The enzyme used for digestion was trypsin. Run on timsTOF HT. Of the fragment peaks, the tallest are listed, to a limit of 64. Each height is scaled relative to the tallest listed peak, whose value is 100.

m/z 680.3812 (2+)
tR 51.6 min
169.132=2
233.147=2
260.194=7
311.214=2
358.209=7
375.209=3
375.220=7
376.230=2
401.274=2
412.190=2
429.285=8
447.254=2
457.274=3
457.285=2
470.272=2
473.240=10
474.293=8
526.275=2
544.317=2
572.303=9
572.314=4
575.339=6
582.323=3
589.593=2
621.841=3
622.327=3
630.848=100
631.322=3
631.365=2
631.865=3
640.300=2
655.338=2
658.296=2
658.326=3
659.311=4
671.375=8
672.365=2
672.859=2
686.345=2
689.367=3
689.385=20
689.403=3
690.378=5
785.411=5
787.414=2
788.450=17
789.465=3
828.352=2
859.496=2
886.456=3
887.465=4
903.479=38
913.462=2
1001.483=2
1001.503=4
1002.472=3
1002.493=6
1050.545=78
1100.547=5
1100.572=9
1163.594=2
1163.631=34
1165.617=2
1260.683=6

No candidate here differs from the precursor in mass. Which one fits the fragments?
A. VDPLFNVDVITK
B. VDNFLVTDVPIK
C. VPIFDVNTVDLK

Answer: C

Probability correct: 99%
Fragment annotation:
260.194	y2
375.220	y3
474.293	y4
575.339	y5
689.385	y6
788.450	y7
903.479	y8
1050.545	y9
1163.631	y10
582.323	y10^2
1260.683	y11
630.848	y11^2
457.285	b4
572.303	b5
671.375	b6
785.411	b7
886.456	b8
1100.572	b10
457.274	y4-NH3
672.365	y6-NH3
621.841	y11-H2O^2
622.327	y11-NH3^2
169.132	a2
429.285	a4
544.317	a5
358.209	internal PIF
473.240	internal PIFD
686.345	internal PIFDVN